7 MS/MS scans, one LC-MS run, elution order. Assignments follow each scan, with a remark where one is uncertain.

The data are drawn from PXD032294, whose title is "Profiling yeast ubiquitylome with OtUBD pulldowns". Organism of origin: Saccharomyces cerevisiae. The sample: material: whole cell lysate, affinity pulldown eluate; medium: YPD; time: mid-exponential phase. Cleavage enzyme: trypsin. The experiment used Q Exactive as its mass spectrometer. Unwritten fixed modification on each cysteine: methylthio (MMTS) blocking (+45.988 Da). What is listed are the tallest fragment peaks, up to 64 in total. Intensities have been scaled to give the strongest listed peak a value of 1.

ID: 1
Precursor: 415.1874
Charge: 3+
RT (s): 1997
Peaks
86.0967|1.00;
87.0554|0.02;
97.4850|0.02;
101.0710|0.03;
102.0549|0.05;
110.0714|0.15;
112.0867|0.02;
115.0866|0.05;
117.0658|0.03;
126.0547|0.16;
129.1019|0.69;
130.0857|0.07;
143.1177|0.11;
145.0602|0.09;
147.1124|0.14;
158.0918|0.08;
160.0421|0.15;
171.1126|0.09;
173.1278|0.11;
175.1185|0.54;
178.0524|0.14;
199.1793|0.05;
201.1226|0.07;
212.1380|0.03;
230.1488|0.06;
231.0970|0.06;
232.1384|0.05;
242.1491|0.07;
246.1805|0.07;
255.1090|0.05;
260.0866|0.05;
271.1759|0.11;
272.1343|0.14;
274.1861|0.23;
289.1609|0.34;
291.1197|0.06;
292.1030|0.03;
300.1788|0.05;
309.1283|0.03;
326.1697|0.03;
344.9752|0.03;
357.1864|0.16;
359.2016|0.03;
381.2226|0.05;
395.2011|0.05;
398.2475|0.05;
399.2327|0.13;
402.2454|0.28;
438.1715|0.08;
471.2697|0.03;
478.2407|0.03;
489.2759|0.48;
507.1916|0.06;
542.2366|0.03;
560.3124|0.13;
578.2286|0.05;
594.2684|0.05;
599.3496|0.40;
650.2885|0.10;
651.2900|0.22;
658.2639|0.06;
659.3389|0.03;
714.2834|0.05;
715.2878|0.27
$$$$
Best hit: not identified

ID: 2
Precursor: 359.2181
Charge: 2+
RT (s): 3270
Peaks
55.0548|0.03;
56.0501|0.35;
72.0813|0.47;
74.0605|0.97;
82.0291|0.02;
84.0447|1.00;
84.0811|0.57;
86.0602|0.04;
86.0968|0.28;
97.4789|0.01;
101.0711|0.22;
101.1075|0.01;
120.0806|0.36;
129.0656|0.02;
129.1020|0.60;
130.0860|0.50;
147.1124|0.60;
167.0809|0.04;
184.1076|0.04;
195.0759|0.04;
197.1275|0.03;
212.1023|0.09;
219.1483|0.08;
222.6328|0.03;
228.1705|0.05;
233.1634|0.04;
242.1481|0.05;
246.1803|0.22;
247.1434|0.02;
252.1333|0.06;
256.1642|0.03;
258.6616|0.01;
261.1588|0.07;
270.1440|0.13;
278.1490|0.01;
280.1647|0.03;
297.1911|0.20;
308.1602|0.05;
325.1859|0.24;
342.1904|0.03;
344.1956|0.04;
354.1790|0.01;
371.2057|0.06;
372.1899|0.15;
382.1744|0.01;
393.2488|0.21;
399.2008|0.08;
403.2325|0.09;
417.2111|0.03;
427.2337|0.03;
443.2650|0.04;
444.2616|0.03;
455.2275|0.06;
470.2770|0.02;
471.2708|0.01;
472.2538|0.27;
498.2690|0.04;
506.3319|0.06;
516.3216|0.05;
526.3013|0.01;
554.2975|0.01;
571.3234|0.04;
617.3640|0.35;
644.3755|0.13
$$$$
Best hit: unidentified

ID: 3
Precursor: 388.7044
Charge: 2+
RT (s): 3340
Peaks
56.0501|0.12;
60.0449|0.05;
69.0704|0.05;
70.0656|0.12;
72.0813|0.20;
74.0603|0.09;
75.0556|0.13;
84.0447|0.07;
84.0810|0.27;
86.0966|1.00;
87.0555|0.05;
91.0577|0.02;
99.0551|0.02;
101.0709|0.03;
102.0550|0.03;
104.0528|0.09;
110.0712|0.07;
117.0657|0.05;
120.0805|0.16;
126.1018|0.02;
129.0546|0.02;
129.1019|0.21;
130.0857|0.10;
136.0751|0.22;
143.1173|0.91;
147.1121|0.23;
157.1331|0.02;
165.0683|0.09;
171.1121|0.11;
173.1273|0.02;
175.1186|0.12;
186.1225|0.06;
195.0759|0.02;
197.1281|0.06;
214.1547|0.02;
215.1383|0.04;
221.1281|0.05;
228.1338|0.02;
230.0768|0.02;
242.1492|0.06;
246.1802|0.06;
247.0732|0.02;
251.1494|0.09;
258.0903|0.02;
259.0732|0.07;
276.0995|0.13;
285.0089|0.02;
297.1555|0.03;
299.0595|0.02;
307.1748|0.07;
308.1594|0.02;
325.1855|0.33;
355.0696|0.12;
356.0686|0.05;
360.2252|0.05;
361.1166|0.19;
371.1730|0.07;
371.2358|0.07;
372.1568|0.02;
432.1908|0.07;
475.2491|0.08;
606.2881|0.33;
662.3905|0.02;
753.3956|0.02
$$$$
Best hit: GIMDNVK
Confidence: likely, 75%
Other possibilities: anything else, long shot, 25%
Explained peaks: 147.1121: y1 | 246.1802: y2 | 360.2252: y3 | 475.2491: y4 | 606.2881: y5 | 171.1121: b2 | 129.1019: y1-H2O | 130.0857: y1-NH3 | 143.1173: a2 | 230.0768: internal DN | 247.0732: internal MD | 361.1166: internal MDN | 72.0813: imm V | 84.0810: imm K-NH3 | 86.0966: imm L/I | 87.0555: imm N | 104.0528: imm M

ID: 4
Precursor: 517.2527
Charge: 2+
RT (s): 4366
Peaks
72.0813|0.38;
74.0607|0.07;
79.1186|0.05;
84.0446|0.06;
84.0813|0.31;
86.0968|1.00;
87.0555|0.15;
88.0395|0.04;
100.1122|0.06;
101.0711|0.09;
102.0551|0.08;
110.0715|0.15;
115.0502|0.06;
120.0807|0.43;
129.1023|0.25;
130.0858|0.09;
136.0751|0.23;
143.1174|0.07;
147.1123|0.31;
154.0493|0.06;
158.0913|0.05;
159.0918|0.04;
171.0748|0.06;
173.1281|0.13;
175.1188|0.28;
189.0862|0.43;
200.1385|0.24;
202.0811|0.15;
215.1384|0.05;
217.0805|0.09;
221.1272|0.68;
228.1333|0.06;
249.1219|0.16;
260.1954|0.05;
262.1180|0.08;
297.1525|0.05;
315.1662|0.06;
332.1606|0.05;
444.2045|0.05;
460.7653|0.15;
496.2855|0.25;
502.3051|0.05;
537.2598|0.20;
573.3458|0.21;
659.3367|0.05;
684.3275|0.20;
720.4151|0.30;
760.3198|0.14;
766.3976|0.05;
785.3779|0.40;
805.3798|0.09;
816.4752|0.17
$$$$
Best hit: TFTFSTSSR
Confidence: likely, 75%
Other possibilities: anything else, long shot, 25%
Explained peaks: 175.1188: y1 | 537.2598: y5 | 684.3275: y6 | 785.3779: y7 | 249.1219: b2 | 158.0913: y1-NH3 | 332.1606: b3-H2O | 74.0607: a1 | 221.1272: a2 | 120.0807: imm F

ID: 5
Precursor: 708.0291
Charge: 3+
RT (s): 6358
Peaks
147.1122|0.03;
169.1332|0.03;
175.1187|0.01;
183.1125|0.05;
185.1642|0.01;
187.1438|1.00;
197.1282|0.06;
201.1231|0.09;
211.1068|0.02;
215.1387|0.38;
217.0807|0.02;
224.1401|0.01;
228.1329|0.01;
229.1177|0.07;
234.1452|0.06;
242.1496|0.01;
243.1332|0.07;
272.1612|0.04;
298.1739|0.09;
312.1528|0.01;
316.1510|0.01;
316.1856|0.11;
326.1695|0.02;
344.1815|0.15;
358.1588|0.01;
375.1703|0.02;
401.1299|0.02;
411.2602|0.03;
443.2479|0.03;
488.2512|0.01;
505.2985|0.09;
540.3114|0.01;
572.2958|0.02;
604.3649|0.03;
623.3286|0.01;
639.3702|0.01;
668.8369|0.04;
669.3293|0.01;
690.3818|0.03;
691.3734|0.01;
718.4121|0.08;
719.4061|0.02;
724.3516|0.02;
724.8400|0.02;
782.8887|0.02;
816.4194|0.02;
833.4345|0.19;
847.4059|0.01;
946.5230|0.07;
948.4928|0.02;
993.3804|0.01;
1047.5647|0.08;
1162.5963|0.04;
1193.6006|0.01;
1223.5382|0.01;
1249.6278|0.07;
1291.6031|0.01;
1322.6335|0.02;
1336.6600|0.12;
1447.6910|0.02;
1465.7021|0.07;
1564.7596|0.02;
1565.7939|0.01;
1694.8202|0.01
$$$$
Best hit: no confident match

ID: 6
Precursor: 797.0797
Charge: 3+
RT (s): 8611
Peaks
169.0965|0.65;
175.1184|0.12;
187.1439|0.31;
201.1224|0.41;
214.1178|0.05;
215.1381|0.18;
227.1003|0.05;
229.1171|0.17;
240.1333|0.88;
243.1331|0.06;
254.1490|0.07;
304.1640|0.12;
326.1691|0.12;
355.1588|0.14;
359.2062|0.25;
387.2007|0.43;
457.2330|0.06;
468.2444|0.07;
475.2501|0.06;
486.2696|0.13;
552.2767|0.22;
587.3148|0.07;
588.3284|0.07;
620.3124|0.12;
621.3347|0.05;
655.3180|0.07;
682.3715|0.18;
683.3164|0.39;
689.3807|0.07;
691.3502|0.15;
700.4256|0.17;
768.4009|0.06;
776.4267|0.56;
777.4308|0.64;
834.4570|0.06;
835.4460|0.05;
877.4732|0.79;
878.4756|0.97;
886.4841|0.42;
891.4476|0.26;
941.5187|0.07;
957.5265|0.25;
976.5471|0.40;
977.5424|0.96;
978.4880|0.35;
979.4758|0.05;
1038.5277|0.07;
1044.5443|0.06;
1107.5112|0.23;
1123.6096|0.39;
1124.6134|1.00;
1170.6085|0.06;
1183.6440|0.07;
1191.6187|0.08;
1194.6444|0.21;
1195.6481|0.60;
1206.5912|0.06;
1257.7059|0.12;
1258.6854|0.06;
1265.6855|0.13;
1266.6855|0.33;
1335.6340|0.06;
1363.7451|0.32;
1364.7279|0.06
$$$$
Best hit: no confident match

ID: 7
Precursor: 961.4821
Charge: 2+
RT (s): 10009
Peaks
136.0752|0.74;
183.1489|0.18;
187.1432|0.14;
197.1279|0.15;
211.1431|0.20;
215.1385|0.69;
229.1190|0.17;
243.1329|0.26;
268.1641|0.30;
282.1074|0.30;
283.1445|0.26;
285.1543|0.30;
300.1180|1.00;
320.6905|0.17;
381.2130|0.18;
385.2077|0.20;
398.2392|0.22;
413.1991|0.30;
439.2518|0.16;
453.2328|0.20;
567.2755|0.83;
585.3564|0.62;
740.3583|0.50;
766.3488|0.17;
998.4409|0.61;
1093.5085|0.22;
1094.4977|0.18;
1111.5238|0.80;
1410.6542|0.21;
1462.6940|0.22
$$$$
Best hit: no confident match